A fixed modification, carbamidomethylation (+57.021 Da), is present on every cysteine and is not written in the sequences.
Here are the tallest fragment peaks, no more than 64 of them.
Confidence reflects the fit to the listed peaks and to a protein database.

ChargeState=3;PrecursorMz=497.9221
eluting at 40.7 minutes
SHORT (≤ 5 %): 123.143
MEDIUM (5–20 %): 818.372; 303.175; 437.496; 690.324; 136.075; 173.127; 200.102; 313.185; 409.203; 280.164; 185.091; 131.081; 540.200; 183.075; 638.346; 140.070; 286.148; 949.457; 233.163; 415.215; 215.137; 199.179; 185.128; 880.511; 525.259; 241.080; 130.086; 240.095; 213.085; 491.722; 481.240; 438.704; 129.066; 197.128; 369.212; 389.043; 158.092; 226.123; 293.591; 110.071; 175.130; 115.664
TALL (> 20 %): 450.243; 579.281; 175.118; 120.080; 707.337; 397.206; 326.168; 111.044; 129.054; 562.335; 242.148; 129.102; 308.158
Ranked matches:
* ETLAQLQQEFQR as its M+1 isotope, 0.90
PTMs: none
Formula: C64H103N19O22
Matched intensity: 59%
Backbone bonds with an ion: 6 of 11
Protein match: Prefoldin subunit 6 (PFDN6, O15212)
Location: 106-117
Species: Homo sapiens
Observed mass: 1490.744 Da (M+1 peak)
Order not shown by the fragments: E1-A4, Q5-Q7
Assigned peaks:
| m/z | ion |
|---|---|
| 175.118 | y1+ |
| 303.175 | y2+ |
| 450.243 | y3+ |
| 579.281 | y4+ |
| 707.337 | y5+ |
| 415.215 | b4+ |
| 158.092 | y1-NH3+ |
| 286.148 | y2-NH3+ |
| 818.372 | y6-NH3+ |
| 409.203 | y6-H2O++ |
| 213.085 | b2-H2O+ |
| 326.168 | b3-H2O+ |
| 397.206 | b4-H2O+ |
| 525.259 | b5-H2O+ |
| 638.346 | b6-H2O+ |
| 185.128 | LA internal |
| 197.128 | TL-H2O internal |
| 200.102 | AQ internal |
| 215.137 | TL internal |
| 242.148 | QL internal |
| 313.185 | LAQ internal |
| 120.080 | immonium F |

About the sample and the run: Organism(s): Homo sapiens. Protein digestion was performed with trypsin. Fragmentation type: HCD.